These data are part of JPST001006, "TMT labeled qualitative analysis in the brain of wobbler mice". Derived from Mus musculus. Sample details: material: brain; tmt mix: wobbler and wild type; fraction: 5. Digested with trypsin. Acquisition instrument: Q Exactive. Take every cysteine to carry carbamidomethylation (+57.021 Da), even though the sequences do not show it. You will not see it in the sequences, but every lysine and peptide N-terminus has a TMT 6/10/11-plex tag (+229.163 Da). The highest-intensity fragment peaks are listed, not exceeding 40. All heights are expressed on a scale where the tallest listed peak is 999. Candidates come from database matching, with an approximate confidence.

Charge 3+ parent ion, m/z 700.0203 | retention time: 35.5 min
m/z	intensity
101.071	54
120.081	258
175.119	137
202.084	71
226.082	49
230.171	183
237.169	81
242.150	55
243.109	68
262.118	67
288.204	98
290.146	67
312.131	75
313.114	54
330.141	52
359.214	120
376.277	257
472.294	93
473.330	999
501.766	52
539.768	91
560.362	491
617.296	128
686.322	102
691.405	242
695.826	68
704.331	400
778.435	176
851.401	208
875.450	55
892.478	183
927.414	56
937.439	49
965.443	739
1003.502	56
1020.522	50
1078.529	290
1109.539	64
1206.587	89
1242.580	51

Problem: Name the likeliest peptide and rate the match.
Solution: EEESFNIQNSMSPK
ID confidence: firm, 99%

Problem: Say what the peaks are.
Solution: 101.071 -> Imm-Q, 120.081 -> Imm-F, 202.084 -> int NS, 230.171 -> cleaved tag, 237.169 -> y(2)++, 242.150 -> int IQ, 243.109 -> int QN, 262.118 -> int FN, 312.131 -> int QNS-H2O, 330.141 -> int QNS, 359.214 -> b(1), 376.277 -> y(1), 473.330 -> y(2), 501.766 -> y(7)-H2O++, 560.362 -> y(3), 617.296 -> b(3), 686.322 -> b(4)-H2O, 691.405 -> y(4), 704.331 -> b(4), 778.435 -> y(5), 851.401 -> b(5), 875.450 -> y(6)-NH3, 892.478 -> y(6), 965.443 -> b(6), 1003.502 -> y(7)-NH3, 1078.529 -> b(7), 1206.587 -> b(8)

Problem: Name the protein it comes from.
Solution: Chondroitin sulfate proteoglycan 5 (Cspg5, Q71M36), residues 532 to 545.